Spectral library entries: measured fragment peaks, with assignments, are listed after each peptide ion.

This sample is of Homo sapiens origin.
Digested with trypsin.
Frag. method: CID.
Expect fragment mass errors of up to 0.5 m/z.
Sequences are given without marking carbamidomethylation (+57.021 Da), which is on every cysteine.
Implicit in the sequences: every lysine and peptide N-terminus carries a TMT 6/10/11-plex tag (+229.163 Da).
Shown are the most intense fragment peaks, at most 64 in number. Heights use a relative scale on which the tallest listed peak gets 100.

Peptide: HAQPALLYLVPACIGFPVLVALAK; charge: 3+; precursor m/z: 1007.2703
- 1687.0[26%]
- 1686.0[88%] "y14 iso1"
- 1685.0[70%] "y14"
- 1337.9[20%]
- 1336.8[93%]
- 1335.7[51%] "b10"
- 1323.5[28%]
- 1288.5[14%]
- 1287.8[9%]
- 1287.1[11%] "b22(2+)"
- 1274.2[10%]
- 1245.6[11%]
- 1244.8[30%] "y10 iso1"
- 1243.7[38%] "y10"
- 1237.6[12%]
- 1236.6[10%] "b9"
- 1230.9[26%] "b21(2+)"
- 1195.7[22%] "b20(2+)"
- 1187.5[9%]
- 1186.4[17%]
- 1145.9[16%] "b19(2+)"
- 1047.0[11%]
- 1045.5[22%]
- 1040.7[48%] "y8 iso1"
- 1039.6[71%] "y8"
- 998.5[20%]
- 992.3[12%]
- 991.3[67%] "b16(2+)"
- 990.4[22%]
- 989.5[36%]
- 981.9[15%] "b16-18(2+)"
- 977.4[22%]
- 971.2[13%]
- 960.5[16%] "b7"
- 917.9[17%] "b15(2+)"
- 911.5[10%]
- 897.5[9%]
- 889.7[9%]
- 888.8[10%] "b14(2+)"
- 882.4[9%]
- 877.5[11%]
- 873.5[10%]
- 844.1[22%]
- 843.1[100%] "y14(2+)"
- 838.9[10%]
- 759.5[9%]
- 734.0[12%]
- 730.4[17%] "y5"
- 669.3[10%]
- 668.4[52%] "b10(2+)"
- 646.1[11%]
- 632.3[9%] "y4 iso1"
- 631.3[19%] "y4"
- 619.0[73%] "b9(2+)"
- 566.2[24%] "b3"
- 562.7[32%] "b8(2+)"
- 562.1[27%]
- 560.4[19%] "y3"
- 499.2[11%]
- 481.1[29%]
- 447.2[24%] "y2"
- 424.1[15%] "b6(2+)"
- 376.3[30%] "y1"
- 367.7[22%] "b5(2+)"
Confidence: 99%